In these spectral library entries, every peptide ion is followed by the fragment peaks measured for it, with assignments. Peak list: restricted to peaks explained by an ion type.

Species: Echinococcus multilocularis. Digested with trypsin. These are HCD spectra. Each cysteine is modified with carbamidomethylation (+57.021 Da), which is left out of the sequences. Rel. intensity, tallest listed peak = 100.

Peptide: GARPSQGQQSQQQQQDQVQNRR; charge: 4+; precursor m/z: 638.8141
186.087 22 int(QG)
216.097 15 int(SQ)
226.121 9 b(5)-H2O++
257.126 15 int(QQ)
285.166 58 b(3)
290.155 14 b(6)-H2O++
319.158 12 b(7)-NH3++
327.669 35 b(7)++
331.218 18 y(2)
383.186 15 b(8)-NH3++
391.700 16 b(8)++
392.208 13 y(6)-NH3++
400.730 22 y(6)++
441.259 11 a(5)
455.730 10 b(9)++
469.252 26 b(5)
490.243 9 b(10)-H2O++
499.248 11 b(10)++
522.269 17 y(8)++
556.297 9 y(4)-NH3
569.318 17 a(6)
577.789 24 y(9)-NH3++
586.300 23 y(9)++
597.311 69 b(6)
641.323 10 y(10)-H2O++
641.818 31 y(10)-NH3++
650.326 30 y(10)++
654.332 47 b(7)
705.353 10 y(11)-H2O++
705.848 42 y(11)-NH3++
714.360 58 y(11)++
754.391 24 a(8)
769.881 35 y(12)-NH3++
778.393 40 y(12)++
782.389 59 b(8)
800.441 24 y(6)
813.377 13 y(13)-NH3++
821.904 100 y(13)++
876.925 14 y(14)-H2O++
877.419 32 y(14)-NH3++
885.931 46 y(14)++
910.449 18 b(9)
Probability: 0.99

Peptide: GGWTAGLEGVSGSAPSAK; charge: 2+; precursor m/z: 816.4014
129.103 46 y(1)-H2O
130.087 9 y(1)-NH3
147.113 18 y(1)
159.092 61 Imm-W
200.140 6 y(2)-H2O
218.150 14 y(2)
230.114 9 int(TAG)
238.120 6 int(SAP-H2O)
256.131 7 int(SAP)
301.128 20 b(3)
305.183 7 y(3)
384.167 9 b(4)-H2O
384.224 12 y(4)-H2O
402.178 12 b(4)
402.235 100 y(4)
455.204 10 b(5)-H2O
473.212 5 b(5)
473.277 19 y(5)
512.231 5 b(6)-H2O
530.237 5 b(6)
560.305 7 y(6)
617.324 23 y(7)
625.303 9 b(7)-H2O
643.316 7 b(7)
704.358 49 y(8)
803.421 9 y(9)
860.448 53 y(10)
971.471 9 y(11)-H2O
989.491 39 y(11)
1054.505 8 b(12)-H2O
1102.565 11 y(12)
1159.595 44 y(13)
1230.634 20 y(14)
1331.677 6 y(15)
Probability: 0.90